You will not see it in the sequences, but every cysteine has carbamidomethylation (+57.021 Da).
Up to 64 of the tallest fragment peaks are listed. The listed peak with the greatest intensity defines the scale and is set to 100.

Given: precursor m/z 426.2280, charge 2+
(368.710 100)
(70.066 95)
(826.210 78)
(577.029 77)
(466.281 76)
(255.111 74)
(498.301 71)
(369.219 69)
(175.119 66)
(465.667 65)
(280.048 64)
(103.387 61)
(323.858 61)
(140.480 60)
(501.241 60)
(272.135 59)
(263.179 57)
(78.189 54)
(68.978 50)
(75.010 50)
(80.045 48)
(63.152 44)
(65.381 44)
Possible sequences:
1. DRNPPPR (secure)
Monoisotopic mass: 850.4409 Da; Matched intensity: 36%; Cleavages seen: 5 of 6; Precursor neutral mass: 850.441 Da; Residues the ladder does not order: none
Identified fragments: y(1) at 175.119; y(3) at 369.219; y(4) at 466.281; y(6)^2 at 368.710; b(2) at 272.135; b(2)-17 at 255.111; immonium P at 70.066

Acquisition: Proteolysis: trypsin. Fragmented using HCD.